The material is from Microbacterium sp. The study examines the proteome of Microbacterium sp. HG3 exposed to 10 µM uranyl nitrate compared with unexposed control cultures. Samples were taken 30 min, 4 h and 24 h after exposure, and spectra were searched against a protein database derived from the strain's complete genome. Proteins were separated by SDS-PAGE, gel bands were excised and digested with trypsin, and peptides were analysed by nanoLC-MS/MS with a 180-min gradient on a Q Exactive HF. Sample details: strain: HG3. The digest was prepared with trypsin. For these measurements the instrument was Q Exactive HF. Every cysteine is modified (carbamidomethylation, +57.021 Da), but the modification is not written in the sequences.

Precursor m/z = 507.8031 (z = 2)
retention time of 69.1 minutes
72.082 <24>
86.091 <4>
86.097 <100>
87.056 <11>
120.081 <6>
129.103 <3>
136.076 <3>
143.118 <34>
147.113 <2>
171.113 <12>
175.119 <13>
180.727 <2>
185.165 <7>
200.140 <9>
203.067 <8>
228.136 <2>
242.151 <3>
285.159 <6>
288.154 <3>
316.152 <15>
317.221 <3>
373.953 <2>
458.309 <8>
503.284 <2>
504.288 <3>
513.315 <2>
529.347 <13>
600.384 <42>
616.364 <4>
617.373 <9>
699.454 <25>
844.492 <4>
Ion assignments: {"immonium V": 72.082, "immonium L/I": 86.097, "VA-28 internal": 143.118, "VA internal": 171.113, "y1": 175.119, "b2": 203.067, "VAA internal": 242.151, "a3": 288.154, "b3": 316.152, "y4": 458.309, "y5": 529.347, "y6": 600.384, "y7": 699.454}
Peptide: SDIVAAVLAR
Match probability: 0.99
Next best: none
Mods: none | Measured neutral mass: 1013.592 Da